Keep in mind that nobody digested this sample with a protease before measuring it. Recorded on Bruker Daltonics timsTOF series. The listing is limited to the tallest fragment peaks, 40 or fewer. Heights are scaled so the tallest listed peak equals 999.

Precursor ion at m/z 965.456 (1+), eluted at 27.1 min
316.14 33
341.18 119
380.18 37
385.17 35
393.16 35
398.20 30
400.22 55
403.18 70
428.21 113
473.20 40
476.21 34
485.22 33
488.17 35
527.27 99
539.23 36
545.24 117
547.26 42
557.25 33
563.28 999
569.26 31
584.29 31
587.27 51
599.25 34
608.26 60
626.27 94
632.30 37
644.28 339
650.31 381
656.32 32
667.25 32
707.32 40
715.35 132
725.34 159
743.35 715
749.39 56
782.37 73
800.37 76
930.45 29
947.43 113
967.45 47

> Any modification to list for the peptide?
No modifications to list.

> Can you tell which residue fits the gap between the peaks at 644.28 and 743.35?
Here the gap is 99.07, a match for valine (V) with its residue mass of 99.07.

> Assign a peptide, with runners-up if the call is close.
SEVSPSGVGF
Certainty: 0.99

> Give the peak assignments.
563.28: y6+ | 650.31: y7+ | 749.39: y8+ | 316.14: b3+ | 403.18: b4+ | 587.27: b6+ | 644.28: b7+ | 743.35: b8+ | 800.37: b9+ | 632.30: y7-H2O+ | 569.26: b6-H2O+ | 626.27: b7-H2O+ | 725.34: b8-H2O+ | 782.37: b9-H2O+ | 715.35: a8+ | 947.43: prec-H2O+ | 341.18: PSGV internal | 398.20: PSGVG internal

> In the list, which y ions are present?
y6, y7 and y8.

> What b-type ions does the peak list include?
b3, b4, b6, b7, b8 and b9.